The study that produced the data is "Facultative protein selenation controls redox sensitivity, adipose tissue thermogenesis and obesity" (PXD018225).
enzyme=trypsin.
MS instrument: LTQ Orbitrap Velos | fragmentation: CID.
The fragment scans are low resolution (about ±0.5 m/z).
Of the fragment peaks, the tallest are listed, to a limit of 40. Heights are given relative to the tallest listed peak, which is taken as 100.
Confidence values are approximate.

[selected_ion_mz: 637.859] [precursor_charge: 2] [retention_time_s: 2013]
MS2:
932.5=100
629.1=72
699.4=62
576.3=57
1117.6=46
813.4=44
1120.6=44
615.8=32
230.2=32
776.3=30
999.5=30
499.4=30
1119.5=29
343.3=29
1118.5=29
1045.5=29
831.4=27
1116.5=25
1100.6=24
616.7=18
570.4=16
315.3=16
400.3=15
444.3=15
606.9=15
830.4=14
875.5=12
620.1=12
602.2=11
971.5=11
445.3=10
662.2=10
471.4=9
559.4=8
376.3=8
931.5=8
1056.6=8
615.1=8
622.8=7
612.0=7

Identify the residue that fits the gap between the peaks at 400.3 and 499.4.
The residue mass of valine (V) is 99.1, which matches the gap of 99.1.

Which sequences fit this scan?
* [TMT6plex]-LGVAENWTR, 0.99

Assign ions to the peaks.
| m/z | ion |
|---|---|
| 315.3 | a1 |
| 343.3 | b1 |
| 400.3 | b2 |
| 444.3 | y3-H2O |
| 471.4 | a3 |
| 499.4 | b3 |
| 570.4 | b4 |
| 576.3 | y4 |
| 629.1 | p-H2O++ |
| 699.4 | b5 |
| 776.3 | y6 |
| 813.4 | b6 |
| 875.5 | y7 |
| 932.5 | y8 |
| 999.5 | b7 |
| 1100.6 | b8 |

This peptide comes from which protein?
Probable peptidyl-tRNA hydrolase (Ptrh1, Q8BW00), residues 50 to 58.

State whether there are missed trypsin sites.
No missed cleavages.

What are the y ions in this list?
y4, y6, y7 and y8.

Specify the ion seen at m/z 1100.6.
It is b8 at m/z 1100.6: the first 8 residues (LGVAENWT), charge 1+.